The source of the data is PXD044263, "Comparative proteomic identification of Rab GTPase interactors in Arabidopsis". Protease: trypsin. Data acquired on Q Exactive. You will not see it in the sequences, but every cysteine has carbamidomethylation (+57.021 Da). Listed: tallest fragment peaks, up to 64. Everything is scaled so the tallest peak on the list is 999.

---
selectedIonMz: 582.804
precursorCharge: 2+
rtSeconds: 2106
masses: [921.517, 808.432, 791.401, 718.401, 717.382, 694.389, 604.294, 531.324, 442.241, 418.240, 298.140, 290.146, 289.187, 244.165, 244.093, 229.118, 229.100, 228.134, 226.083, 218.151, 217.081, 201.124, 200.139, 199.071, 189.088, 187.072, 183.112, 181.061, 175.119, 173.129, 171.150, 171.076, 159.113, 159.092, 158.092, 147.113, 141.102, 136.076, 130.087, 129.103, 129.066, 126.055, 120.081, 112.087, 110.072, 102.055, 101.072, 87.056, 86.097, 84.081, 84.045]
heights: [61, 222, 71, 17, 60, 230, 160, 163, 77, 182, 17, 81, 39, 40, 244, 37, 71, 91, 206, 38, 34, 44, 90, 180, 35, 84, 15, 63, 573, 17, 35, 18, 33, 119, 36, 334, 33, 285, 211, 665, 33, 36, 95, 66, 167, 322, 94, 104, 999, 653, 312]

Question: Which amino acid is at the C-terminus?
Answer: Arginine, symbol R.

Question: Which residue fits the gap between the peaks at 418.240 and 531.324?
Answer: The spacing of 113.084 matches leucine or isoleucine (L/I), whose residue mass is 113.084.

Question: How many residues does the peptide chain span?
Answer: 9 residues in total.

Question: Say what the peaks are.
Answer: 175.119 y1 | 290.146 y2 | 418.240 y3 | 531.324 y4 | 694.389 y5 | 808.432 y6 | 921.517 y7 | 244.093 b2 | 158.092 y1-NH3 | 791.401 y6-NH3 | 226.083 b2-H2O | 102.055 a1 | 200.139 internal-NL-CO | 228.134 internal-NL | 84.045 imm E-H2O | 84.081 imm K-NH3 | 86.097 imm L/I | 87.056 imm N | 112.087 imm R-NH3 | 136.076 imm Y

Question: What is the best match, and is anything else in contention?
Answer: ENLNYIKDR - 99%

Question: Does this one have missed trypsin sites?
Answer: 1 altogether: after K7.